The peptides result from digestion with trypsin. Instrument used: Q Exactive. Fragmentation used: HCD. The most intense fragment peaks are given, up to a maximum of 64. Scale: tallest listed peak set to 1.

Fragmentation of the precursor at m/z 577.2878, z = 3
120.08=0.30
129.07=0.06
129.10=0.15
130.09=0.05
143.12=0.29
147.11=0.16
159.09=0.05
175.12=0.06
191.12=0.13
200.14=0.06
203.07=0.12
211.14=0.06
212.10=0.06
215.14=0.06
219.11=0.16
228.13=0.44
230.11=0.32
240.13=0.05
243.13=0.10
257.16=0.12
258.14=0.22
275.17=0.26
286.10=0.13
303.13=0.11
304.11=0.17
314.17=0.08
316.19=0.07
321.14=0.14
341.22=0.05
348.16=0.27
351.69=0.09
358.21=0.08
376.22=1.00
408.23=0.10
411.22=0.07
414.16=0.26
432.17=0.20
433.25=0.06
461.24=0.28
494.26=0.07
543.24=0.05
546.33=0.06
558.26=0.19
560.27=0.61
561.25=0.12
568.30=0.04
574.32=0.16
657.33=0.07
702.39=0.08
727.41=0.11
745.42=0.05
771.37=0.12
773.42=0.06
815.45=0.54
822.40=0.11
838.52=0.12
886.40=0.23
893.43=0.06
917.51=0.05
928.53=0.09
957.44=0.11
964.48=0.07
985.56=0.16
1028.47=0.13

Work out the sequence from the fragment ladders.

Converting the precursor at m/z 577.2878 (3+) to neutral mass gives 1728.842 Da.

Here is the y series, read from the C-terminus and starting from water plus a proton (19.018):
y1 147.11: +128.09 = K
y3 411.22: +264.11 = perhaps T + Y (order unknown)
y4 558.26: +147.04 = M(+15.99)
y5 657.33: +99.07 = V
y6 771.37: +114.04 = N
y7 886.40: +115.03 = D
y8 957.44: +71.04 = A
y9 1028.47: +71.03 = A
MH+ - last y ion: 701.38 = residues left unassigned

The b series goes from the N-terminus, and its starting value is a proton (1.007):
b2 219.11: +218.10 = perhaps A + F (order unknown)
b3 348.16: +129.05 = E
b4 461.24: +113.08 = L/I
b5 574.32: +113.08 = L/I
b6 702.39: +128.07 = Q
b7 773.42: +71.03 = A

From these steps alone: (218.10 Da)ELLQAADNVM(+15.99)(264.11 Da)K. I and L are not distinguished.

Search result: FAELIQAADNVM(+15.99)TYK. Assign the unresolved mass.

FA weighs 218.106, for the gap of 218.10.
TY weighs 264.111, for the gap of 264.11.
The peptide's calculated mass is 1728.839 Da.

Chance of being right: 0.99
Fragment matches: 120.08 is imm F | 129.10 is y1-18 | 130.09 is y1-17 | 147.11 is y1 | 191.12 is a2 | 219.11 is b2 | 314.17 is AEL internal | 348.16 is b3 | 411.22 is y3 | 433.25 is a4 | 461.24 is b4 | 494.26 is y4-64 | 546.33 is a5 | 558.26 is y4 | 574.32 is b5 | 657.33 is y5 | 702.39 is b6 | 745.42 is a7 | 771.37 is y6 | 773.42 is b7 | 822.40 is y7-64 | 886.40 is y7 | 957.44 is y8 | 964.48 is y9-64 | 1028.47 is y9